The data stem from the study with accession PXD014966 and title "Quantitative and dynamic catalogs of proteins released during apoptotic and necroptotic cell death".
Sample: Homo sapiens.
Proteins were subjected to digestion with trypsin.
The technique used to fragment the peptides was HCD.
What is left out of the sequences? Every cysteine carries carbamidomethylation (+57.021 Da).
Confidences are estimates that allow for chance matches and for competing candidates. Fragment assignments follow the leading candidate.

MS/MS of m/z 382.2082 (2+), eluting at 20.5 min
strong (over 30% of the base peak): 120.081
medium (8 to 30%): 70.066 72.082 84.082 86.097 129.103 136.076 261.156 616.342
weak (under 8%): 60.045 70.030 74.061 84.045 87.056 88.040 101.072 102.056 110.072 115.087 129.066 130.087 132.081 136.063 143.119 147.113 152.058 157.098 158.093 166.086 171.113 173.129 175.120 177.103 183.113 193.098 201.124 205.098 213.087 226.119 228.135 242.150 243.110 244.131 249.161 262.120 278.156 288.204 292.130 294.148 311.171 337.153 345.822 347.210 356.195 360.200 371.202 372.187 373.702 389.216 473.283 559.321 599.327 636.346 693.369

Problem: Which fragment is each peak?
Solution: 147.113 -> y1 +K | 261.156 -> y2 +N | 389.216 -> y3 +Q | 559.321 -> y5 +GL | 616.342 -> y6 +G | 205.098 -> b2 +FG | 262.120 -> b3 +G | 129.103 -> y1-H2O | 130.087 -> y1-NH3 | 244.131 -> y2-NH3 | 371.202 -> y3-H2O | 372.187 -> y3-NH3 | 177.103 -> a2 | 143.119 -> internal-GL-CO | 171.113 -> internal-GL | 228.135 -> internal-GGL | 242.150 -> internal-LQ | 243.110 -> internal-QN | 356.195 -> internal-LQN | 84.045 -> imm. Q-NH3 | 84.082 -> imm. K-NH3 | 86.097 -> imm. L/I | 87.056 -> imm. N | 101.072 -> imm. Q | 120.081 -> imm. F

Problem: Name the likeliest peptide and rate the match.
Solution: FGGLQNK (prob. 99%)

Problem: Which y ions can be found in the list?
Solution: y1, y2, y3, y5 and y6.

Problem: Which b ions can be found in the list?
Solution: b2 and b3.

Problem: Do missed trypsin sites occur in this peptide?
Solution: None were missed.

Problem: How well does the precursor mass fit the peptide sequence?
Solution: theoretical_mz=382.2085; error=-0.8 ppm.